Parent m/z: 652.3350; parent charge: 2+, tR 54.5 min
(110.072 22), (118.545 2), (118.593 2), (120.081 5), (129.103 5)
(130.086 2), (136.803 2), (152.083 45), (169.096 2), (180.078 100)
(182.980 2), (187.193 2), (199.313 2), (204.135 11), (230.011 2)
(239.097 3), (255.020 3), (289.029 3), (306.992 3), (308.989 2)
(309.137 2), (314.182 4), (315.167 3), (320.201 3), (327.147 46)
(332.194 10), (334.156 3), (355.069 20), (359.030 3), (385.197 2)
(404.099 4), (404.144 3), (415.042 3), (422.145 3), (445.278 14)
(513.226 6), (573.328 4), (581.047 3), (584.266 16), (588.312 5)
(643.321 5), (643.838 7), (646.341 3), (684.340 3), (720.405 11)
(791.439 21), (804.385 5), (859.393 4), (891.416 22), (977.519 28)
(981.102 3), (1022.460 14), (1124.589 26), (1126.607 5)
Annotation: 180.078 is b1; 327.147 is b2; 152.083 is a1; 977.519 is y8; 1124.589 is y9; 110.072 is immonium H; 791.439 is y7; 584.266 is b4; 445.278 is y4; 720.405 is y6; 204.135 is y2; 332.194 is y3; 513.226 is b3; 129.103 is y1-H2O; 120.081 is immonium F; 314.182 is y3-H2O; 859.393 is b6; 334.156 is int. FW; 315.167 is y3-NH3; 309.137 is b2-H2O; 130.086 is y1-NH3
Assignment: (ac)-HFWAFQLQGK - 99%
Mods: acetylation on the N-terminus
Molecular formula: C64H86N16O14
Calculated mass: 1302.6509 Da
Precursor mass error: +3.5 ppm
Share of listed intensity explained: 72%
Bonds covered: 7 of 9
Protein match: 5-phosphohydroxy-L-lysine phospho-lyase (PHYKPL, Q8IUZ5)
Location: 258-267
Taxon: Homo sapiens
Neutral mass: 1302.655 Da
Residues whose order the peaks leave open: F5-Q6, G9-K10

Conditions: Species sampled: Homo sapiens. Enzyme used for proteolysis: trypsin. How were the ions fragmented? By HCD.